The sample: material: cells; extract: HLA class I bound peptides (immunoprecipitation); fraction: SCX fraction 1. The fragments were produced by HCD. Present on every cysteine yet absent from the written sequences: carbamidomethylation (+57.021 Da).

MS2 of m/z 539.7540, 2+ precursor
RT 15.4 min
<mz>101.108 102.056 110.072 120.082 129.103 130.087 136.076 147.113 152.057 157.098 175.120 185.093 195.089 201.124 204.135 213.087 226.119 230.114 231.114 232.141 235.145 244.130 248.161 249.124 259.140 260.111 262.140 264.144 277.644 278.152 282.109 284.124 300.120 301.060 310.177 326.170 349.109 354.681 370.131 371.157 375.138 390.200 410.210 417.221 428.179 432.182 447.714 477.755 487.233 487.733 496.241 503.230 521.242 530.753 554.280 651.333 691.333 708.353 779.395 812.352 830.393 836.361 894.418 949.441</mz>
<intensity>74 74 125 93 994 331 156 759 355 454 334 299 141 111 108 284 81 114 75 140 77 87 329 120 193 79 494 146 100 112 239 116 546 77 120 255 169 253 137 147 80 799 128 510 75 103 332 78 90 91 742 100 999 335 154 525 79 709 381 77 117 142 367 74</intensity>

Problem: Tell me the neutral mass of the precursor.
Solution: The calculation (m/z − 1.00728) × 2 returns 1077.493 Da.

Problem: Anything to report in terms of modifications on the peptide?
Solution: No, nothing to report.

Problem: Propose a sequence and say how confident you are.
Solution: SPDAGPHGQGR (secure)

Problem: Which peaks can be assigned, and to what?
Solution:
390.200: y8++
496.241: y10++
708.353: y7
300.120: b3
651.333: y6
417.221: y4
157.098: a2
779.395: y8
894.418: y9
530.753: precursor-H2O++
175.120: y1
447.714: y9++
185.093: b2
213.087: int(PD)
326.170: y6++
354.681: y7++
282.109: b3-H2O
554.280: y5
371.157: b4
195.089: int(HG)
232.141: y2
110.072: imm H
284.124: int(PDA)
277.644: y5++
487.733: y10-H2O++ isotope
487.233: y10-H2O++
226.119: int(AGP)
691.333: y7-NH3
428.179: b5

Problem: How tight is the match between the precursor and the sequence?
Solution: The calculated m/z equals 539.7549; accordingly, the error equals -1.6 ppm.

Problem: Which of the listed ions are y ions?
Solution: y1, y2, y4, y5, y6, y7, y8, y9 and y10.

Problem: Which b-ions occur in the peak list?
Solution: b2, b3, b4 and b5.